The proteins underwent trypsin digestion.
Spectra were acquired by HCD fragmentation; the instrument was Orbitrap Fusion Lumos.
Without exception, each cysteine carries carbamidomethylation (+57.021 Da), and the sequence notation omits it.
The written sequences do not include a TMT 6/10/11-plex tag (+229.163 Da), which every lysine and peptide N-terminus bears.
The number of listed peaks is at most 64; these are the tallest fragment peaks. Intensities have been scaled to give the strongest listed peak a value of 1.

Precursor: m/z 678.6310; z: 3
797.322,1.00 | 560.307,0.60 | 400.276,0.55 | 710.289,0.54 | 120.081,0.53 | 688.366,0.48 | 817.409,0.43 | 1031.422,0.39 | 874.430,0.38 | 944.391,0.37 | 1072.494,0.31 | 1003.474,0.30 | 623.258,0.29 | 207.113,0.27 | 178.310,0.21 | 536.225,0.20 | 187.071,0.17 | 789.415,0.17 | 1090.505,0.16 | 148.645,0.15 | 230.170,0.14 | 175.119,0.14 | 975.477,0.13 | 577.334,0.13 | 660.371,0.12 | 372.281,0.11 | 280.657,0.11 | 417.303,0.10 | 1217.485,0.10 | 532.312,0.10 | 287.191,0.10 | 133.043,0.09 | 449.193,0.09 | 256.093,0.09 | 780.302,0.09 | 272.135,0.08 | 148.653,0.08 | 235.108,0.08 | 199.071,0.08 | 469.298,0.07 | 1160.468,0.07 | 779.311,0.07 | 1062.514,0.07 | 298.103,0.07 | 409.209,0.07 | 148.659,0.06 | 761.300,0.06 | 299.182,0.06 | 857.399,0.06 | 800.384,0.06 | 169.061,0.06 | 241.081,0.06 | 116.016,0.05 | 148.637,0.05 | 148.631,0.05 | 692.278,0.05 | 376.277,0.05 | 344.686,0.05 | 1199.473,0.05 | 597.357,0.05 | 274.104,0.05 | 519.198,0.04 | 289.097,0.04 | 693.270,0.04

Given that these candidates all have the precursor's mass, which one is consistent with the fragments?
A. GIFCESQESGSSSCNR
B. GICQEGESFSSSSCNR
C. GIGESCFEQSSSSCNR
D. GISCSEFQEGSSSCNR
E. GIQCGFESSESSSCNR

Answer: B
Matched b and y ions by option: 7 for A, 18 for B, 8 for C, 7 for D and 8 for E.

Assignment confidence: fairly confident, 90%
Peak assignments: {"y(7)": 797.322, "b(3)": 560.307, "b(2)": 400.276, "y(6)": 710.289, "immonium F": 120.081, "b(4)": 688.366, "b(5)": 817.409, "y(9)": 1031.422, "b(6)": 874.430, "y(8)": 944.391, "b(8)-H2O": 1072.494, "b(7)": 1003.474, "y(5)": 623.258, "int SF-CO": 207.113, "y(4)": 536.225, "int EG": 187.071, "a(5)": 789.415, "b(8)": 1090.505, "whole tag": 230.170, "y(1)": 175.119, "a(7)": 975.477, "a(4)": 660.371, "a(2)": 372.281, "y(11)": 1217.485, "a(3)": 532.312, "b(1)": 287.191, "immonium C(cam)": 133.043, "y(3)": 449.193, "int GES-H2O": 256.093, "y(7)-NH3": 780.302, "y(2)-NH3": 272.135, "int SF": 235.108, "y(10)": 1160.468, "y(7)-H2O": 779.311, "a(8)": 1062.514, "b(6)-NH3": 857.399, "b(5)-NH3": 800.384, "int EG-H2O": 169.061, "y(6)-H2O": 692.278, "y(11)-H2O": 1199.473, "int GES": 274.104, "y(4)-NH3": 519.198, "int CQ": 289.097, "y(6)-NH3": 693.270}